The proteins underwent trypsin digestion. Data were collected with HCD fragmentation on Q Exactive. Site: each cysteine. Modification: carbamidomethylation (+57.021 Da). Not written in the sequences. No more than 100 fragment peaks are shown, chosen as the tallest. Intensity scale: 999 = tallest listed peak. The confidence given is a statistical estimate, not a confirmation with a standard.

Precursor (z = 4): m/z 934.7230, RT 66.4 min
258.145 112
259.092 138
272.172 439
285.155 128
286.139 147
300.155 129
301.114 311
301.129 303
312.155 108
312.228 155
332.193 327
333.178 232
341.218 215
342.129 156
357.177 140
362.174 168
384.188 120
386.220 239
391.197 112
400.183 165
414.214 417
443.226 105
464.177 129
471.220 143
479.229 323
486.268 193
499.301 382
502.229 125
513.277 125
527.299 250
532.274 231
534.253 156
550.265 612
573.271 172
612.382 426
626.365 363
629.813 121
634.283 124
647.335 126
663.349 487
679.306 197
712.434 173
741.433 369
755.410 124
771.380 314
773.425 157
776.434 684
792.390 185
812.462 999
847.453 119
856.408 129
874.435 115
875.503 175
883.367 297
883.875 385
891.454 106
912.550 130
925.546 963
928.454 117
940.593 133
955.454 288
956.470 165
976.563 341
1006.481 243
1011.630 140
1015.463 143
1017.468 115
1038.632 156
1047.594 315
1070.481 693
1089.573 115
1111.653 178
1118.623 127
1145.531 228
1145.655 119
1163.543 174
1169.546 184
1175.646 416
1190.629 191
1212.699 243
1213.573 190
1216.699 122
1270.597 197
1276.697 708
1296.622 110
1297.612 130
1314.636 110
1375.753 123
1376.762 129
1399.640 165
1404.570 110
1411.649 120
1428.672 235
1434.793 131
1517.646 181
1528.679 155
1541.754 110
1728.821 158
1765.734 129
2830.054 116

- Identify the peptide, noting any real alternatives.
  WGGIIVDENTGATNIEGVYAGGDAVTGAATVILAM[Oxidation]GAGK (99%)

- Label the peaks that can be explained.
  y(14)	1276.697
y(8)	776.434
y(6)	550.265
y(7)	663.349
b(4)	414.214
y(13)	1175.646
a(5)	499.301
b(6)	626.365
y(4)	332.193
y(5)	479.229
y(11)	1047.594
internal-AGGD	301.114
b(3)	301.129
b(5)	527.299
y(14)-CH4SO	1212.699
a(4)	386.220
b(14)	1428.672
internal-GGII	341.218
y(6)-CH4SO	486.268
b(12)	1213.573
y(13)-CH4SO	1111.653
y(9)	875.503
y(8)-CH4SO	712.434
internal-EGV	286.139
internal-NIE	357.177
b(13)-NH3	1297.612
y(10)-CH4SO	912.550
internal-IEG	300.155
y(15) 13C	1376.762
y(12)	1118.623
y(15)	1375.753
b(14)-NH3	1411.649
y(3)-NH3	258.145
internal-GVYA	391.197
b(15)	1541.754
b(13)-H2O	1296.622
b(13)	1314.636

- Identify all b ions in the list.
  b3, b4, b5, b6, b12, b13, b14 and b15.